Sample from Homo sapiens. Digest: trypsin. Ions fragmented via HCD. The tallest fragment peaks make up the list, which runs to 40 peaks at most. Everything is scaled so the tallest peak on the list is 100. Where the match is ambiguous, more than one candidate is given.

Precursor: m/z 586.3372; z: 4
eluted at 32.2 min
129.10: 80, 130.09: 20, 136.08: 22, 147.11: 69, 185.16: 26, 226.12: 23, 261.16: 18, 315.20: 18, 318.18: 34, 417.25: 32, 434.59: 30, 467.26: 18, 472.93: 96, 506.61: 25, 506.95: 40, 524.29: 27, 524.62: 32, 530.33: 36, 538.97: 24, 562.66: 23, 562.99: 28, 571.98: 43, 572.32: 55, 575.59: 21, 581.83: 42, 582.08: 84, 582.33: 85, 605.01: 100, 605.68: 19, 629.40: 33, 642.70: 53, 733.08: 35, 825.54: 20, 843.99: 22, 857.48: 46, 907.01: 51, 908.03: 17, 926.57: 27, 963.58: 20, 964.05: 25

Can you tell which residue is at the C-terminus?
Lysine, written K.

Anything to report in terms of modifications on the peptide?
Negative.

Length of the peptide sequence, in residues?
The peptide is 20 residues long.

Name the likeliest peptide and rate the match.
1) QLIYRVRRTDDTPVVLVGNK [99%]

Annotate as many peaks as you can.
| m/z | ion |
|---|---|
| 605.01 | b15³⁺ |
| 472.93 | b11³⁺ |
| 582.33 | prec-NH3⁴⁺ iso1 |
| 582.08 | prec-NH3⁴⁺ |
| 129.10 | y1-H2O |
| 147.11 | y1 |
| 572.32 | b14³⁺ iso1 |
| 642.70 | b16³⁺ |
| 907.01 | b15²⁺ |
| 857.48 | b14²⁺ |
| 571.98 | b14³⁺ |
| 581.83 | prec-H2O⁴⁺ |
| 506.95 | b12³⁺ iso1 |
| 530.33 | y5 |
| 318.18 | y3 |
| 629.40 | y6 |
| 417.25 | y4 |
| 434.59 | b10³⁺ |
| 926.57 | y9 |
| 506.61 | b12³⁺ |
| 136.08 | immonium Y |
| 130.09 | y1-NH3 |
| 261.16 | y2 |
| 315.20 | y6²⁺ |

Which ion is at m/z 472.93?
m/z 472.93 represents b11³⁺, namely the first 11 residues (QLIYRVRRTDD), charge 3+.

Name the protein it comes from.
GTP-binding protein Rit1 (RIT1, Q92963), residues 116 to 135.

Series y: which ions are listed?
y1, y2, y3, y4, y5, y6 and y9.

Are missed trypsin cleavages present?
Yes, 3: after R5, R7 and R8.